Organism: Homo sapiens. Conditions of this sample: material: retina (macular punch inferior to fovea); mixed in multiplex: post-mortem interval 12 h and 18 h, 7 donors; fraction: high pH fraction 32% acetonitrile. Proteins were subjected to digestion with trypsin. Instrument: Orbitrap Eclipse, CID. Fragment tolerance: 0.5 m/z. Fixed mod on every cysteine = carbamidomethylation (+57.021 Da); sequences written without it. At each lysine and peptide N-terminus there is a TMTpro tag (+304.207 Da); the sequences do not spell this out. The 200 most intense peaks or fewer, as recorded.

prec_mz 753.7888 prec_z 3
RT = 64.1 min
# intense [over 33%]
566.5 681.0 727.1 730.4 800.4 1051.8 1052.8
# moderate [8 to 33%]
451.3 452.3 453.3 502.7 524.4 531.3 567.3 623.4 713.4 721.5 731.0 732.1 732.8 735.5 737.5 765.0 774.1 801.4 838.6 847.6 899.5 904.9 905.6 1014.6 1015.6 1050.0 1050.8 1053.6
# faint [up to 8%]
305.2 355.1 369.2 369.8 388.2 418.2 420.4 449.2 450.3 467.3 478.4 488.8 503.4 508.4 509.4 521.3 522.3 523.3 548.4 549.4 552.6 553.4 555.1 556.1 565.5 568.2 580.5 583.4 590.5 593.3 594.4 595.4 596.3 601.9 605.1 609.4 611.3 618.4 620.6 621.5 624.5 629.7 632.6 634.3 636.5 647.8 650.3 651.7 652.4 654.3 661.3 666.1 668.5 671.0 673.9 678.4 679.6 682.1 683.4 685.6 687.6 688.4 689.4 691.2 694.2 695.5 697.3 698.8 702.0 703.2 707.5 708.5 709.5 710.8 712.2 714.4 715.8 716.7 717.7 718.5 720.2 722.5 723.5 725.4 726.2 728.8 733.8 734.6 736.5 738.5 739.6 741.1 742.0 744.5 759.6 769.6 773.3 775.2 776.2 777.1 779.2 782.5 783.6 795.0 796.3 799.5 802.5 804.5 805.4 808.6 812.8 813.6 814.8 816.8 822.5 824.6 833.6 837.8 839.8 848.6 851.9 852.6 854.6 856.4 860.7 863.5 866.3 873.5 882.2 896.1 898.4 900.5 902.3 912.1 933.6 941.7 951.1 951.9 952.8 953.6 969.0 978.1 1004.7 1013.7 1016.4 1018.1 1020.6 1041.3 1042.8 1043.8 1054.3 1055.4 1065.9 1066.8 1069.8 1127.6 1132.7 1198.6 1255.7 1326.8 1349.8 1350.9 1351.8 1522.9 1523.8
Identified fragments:
451.3  y1
713.4  y3
800.4  y4
899.5  y5
1014.6  y6
1127.6  y7
1255.7  y9
1326.8  y10
1522.9  y12
737.5  b1
933.6  b3
1004.7  b4
502.7  b4++
531.3  b5++
623.4  b7++
681.0  b8++
730.4  b9++
774.1  b10++
847.6  b11++
904.9  b12++
721.5  b9-H2O++
765.0  b10-H2O++
838.6  b11-H2O++
709.5  a1
566.5  y2 or b6++
452.3  y1 isotope
714.4  y3 isotope
738.5  b1 isotope
801.4  y4 isotope
900.5  y5 isotope
1015.6  y6 isotope
1523.8  y12 isotope
Rank 1: KPVAGALDVSFN(deam)K 0.95
Modified residues: deamidation on N12 | Calculated mass: 2258.3456 Da | Protein match: COP9 signalosome complex subunit 8 (COPS8, Q99627) | Position in protein: 166-178 | Order not shown by the fragments: P2-V3